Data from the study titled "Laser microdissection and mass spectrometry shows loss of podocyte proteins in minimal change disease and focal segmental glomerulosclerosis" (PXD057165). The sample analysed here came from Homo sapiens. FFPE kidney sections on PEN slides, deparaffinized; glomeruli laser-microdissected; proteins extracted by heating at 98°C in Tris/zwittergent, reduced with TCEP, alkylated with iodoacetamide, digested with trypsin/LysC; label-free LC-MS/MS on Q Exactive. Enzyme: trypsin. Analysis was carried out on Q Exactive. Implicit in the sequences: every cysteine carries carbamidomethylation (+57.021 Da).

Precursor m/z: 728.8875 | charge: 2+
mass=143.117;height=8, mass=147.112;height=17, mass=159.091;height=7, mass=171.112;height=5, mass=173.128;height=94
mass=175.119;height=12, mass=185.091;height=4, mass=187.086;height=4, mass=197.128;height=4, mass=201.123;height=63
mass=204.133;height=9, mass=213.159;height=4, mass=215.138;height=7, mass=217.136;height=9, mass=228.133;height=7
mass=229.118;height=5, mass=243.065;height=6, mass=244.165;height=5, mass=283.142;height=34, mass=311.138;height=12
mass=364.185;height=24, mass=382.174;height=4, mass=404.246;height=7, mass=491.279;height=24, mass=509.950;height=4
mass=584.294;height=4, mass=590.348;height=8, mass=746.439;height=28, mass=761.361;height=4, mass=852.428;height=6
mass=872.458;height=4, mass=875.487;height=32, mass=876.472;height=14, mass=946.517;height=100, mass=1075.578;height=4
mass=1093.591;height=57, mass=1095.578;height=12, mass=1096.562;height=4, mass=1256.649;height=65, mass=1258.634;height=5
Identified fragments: 143.117 is internal LG-CO, 147.112 is y1, 171.112 is internal LG, 173.128 is a2, 201.123 is b2, 204.133 is y2, 283.142 is internal YF-CO, 311.138 is internal YF, 364.185 is b3, 382.174 is internal YFA, 404.246 is y4, 491.279 is y5, 590.348 is y6, 746.439 is y7, 875.487 is y8, 946.517 is y9, 1075.578 is y10-H2O, 1093.591 is y10, 1256.649 is y11
Sequence: TVYFAEK[+27.9949]VSSLGK
Assignment confidence: very likely
PTMs: formylation on K7 | Elemental formula: C67H105N15O21 | Calculated monoisotopic mass: 1455.7609 Da | Mass error: -0.3 ppm | Explained intensity: 82% | Bond coverage: 10 of 12 | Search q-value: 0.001 | Protein's organism: Homo sapiens